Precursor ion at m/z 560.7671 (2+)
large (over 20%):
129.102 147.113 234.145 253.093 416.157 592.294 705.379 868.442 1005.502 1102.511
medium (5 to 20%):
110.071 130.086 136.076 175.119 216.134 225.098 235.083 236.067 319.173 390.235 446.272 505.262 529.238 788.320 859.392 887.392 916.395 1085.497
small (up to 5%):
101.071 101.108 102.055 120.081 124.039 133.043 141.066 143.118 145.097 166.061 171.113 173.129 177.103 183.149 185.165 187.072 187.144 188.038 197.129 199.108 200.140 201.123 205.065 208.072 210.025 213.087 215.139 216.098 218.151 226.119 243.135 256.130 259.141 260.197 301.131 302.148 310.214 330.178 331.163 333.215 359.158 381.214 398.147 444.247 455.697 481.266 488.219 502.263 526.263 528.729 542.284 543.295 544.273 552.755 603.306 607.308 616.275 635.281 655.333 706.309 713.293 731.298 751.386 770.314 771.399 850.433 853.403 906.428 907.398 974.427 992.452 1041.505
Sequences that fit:
1) DHYLSDGVSK (prob. 0.99)
Modifications: none
Monoisotopic mass: 1119.5197 Da
Precursor mass error: -0.0 ppm
Bond coverage: 9 of 9
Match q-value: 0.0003
Measured neutral mass: 1119.520 Da
Residues whose order the peaks leave open: none
What each peak is:
* 101.108 = K immonium
* 110.071 = H immonium
* 129.102 = y1-H2O+
* 130.086 = y1-NH3+
* 136.076 = Y immonium
* 147.113 = y1+
* 173.129 = internal-LS-CO
* 201.123 = internal-LS
* 216.134 = y2-H2O+
* 225.098 = a2+
* 234.145 = y2+
* 235.083 = b2-H2O+
* 253.093 = b2+
* 301.131 = internal-HY
* 333.215 = y3+
* 359.158 = internal-SDGV
* 390.235 = y4+
* 398.147 = b3-H2O+
* 416.157 = b3+
* 505.262 = y5+
* 529.238 = b4+
* 592.294 = y6+
* 616.275 = b5+
* 705.379 = y7+
* 713.293 = b6-H2O+
* 731.298 = b6+
* 770.314 = b7-H2O+
* 788.320 = b7+
* 850.433 = y8-H2O+
* 859.392 = a8+
* 868.442 = y8+
* 887.392 = b8+
* 974.427 = b9+
* 1005.502 = y9+

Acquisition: The sample originates from Nicotiana benthamiana. Sample conditions: material: leaf nuclear fractions and isolated Cajal bodies; extract: fluorescence-activated sorted nuclei and particles, crosslink reversed; method: label-free, Orbitrap Exploris 480, top20 HCD; pooled peak list. The sample was digested using trypsin. Multiply charged fragments may be listed at their singly charged m/z, since the data were charge-deconvoluted.